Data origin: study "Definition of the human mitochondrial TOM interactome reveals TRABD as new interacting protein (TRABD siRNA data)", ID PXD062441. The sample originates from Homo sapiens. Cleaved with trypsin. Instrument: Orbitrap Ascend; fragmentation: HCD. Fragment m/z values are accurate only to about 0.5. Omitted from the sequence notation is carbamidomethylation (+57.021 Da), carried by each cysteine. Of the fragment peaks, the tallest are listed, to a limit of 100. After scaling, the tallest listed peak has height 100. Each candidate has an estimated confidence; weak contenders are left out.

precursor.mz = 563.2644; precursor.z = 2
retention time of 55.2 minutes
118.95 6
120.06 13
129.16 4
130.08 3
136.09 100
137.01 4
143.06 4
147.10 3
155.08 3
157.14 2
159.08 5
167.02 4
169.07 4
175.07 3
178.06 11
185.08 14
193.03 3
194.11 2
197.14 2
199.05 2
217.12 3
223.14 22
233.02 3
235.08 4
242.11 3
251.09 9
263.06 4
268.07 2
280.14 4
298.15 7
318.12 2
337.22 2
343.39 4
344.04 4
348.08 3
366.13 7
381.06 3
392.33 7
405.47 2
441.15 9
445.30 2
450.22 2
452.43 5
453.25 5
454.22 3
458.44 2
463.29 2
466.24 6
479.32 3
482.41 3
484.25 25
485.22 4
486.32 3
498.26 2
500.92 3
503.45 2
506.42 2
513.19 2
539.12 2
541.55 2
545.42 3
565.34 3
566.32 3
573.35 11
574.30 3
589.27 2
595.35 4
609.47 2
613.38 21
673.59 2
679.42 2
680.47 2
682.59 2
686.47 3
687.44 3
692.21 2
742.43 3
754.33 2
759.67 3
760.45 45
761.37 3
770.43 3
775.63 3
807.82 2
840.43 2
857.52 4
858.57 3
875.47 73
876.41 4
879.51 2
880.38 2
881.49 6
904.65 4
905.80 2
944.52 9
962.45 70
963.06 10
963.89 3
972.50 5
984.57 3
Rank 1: YSDFEWLR(+10)
How sure: secure, 99%
PTMs: a heavy SILAC label on R8
Formula: C47[13C]6H70N8[15N]4O15
Calculated mass: 1124.5166 Da
Explained intensity: 49%
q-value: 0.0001
Protein match: Sorting nexin-3 (SNX3, O60493)
Position in protein: 71-78
Protein's organism: Homo sapiens
Order taken from the database: none
Ion assignments: 875.47 = y6; 962.45 = y7; 760.45 = y5; 484.25 = y3; 223.14 = a2; 613.38 = y4; 185.08 = y1; 120.06 = immonium F; 251.09 = b2; 944.52 = y7-H2O; 366.13 = b3; 298.15 = y2; 466.24 = y3-H2O; 159.08 = immonium W; 595.35 = y4-H2O; 280.14 = y2-H2O; 876.41 = y6 iso1; 348.08 = b3-H2O; 233.02 = b2-H2O; 761.37 = y5 iso1; 742.43 = y5-H2O; 513.19 = b4